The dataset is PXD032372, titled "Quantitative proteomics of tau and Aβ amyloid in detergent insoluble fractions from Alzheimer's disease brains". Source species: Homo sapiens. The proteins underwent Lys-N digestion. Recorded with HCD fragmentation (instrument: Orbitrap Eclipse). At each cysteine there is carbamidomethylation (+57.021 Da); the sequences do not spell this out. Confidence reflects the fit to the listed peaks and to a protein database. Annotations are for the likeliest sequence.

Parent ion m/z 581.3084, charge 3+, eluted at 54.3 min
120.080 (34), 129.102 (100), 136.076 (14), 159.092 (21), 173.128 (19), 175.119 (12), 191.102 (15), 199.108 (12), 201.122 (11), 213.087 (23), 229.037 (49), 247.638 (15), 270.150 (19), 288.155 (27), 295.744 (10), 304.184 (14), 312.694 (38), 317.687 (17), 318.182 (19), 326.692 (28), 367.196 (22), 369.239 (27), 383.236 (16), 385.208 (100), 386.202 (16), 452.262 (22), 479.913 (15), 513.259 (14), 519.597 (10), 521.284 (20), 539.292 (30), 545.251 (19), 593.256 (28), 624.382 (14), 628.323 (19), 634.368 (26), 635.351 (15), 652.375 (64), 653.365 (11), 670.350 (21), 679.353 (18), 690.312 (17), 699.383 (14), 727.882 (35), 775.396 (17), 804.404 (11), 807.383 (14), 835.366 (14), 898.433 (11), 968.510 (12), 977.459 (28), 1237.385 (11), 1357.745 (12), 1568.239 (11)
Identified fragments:
y2 191.102
y3 288.155
y4 385.208
y6 628.323
y7 775.396
y9 977.459
b4 452.262
b5 539.292
b5²⁺ 270.150
b6 652.375
b6²⁺ 326.692
b7²⁺ 383.236
b12²⁺ 679.353
b13²⁺ 727.882
y4-H2O 367.196
b2-NH3 199.108
b5-H2O 521.284
b6-H2O 634.368
b6-NH3 635.351
b6-H2O²⁺ 317.687
b6-NH3²⁺ 318.182
b12-H2O²⁺ 670.350
a6 624.382
internal SL-CO 173.128
internal SL 201.122
internal DP 213.087
Imm-F 120.080
Top hit: KSVHSLISDFKDPPTA (prob. 99%)
Modified residues: none; Calculated mass: 1740.9046 Da; Error: -0.7 ppm; Explained intensity: 56%; Protein match: Syntaxin-binding protein 1 (STXBP1, P61764); Taxon: Homo sapiens; Neutral mass: 1740.903 Da; Order not shown by the fragments: K1-H4, S8-D9, K11-D12, T15-A16